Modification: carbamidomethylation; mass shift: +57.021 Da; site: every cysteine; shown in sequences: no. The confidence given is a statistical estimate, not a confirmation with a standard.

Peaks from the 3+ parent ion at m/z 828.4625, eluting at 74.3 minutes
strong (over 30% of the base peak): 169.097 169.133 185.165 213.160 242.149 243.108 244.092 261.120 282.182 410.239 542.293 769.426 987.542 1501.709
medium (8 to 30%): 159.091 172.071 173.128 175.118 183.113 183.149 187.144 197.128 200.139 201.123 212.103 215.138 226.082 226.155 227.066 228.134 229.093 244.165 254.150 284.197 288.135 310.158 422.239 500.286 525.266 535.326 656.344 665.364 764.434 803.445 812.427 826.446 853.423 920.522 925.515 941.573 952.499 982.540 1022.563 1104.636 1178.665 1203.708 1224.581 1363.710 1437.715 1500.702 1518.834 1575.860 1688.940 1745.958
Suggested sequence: LVAFSFVGVKPEIMGIGPVPAIQN (prob. 90%)
Modified residues: none | Monoisotopic mass: 2482.3658 Da | Explained intensity: 46% | Backbone bonds with an ion: 11 of 23 | Protein's organism: Drosophila melanogaster | Precursor neutral mass: 2482.366 Da | Specificity: one end was not made by the enzyme
Fragment matches: 185.165: a(2), 213.160: b(2), 228.134: GIG internal, 243.108: y(2)-H2O, 244.092: y(2)-NH3, 254.150: GPV internal, 261.120: y(2), 282.182: PAI internal, 284.197: b(3), 410.239: PAIQ internal, 500.286: b(5)-H2O, 525.266: y(5)-NH3, 542.293: y(5), 665.364: b(6), 764.434: b(7), 803.445: b(8)-H2O, 920.522: b(9), 1518.834: b(14), 1575.860: b(15), 1688.940: b(16), 1745.958: b(17)

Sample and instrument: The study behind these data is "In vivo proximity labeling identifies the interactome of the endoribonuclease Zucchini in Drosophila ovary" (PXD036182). Sample from Drosophila melanogaster. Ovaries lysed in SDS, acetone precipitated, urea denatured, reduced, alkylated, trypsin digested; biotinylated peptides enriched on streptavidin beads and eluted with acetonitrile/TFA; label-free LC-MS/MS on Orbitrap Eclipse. Experimental condition: material: ovary; genotype: transgenic Zucchini-TurboID; treatment: bait: Zucchini-TurboID; extract: streptavidin-enriched biotinylated peptides. Protease: trypsin. The peptide ions were fragmented by HCD; the mass spectrometer was Orbitrap Eclipse.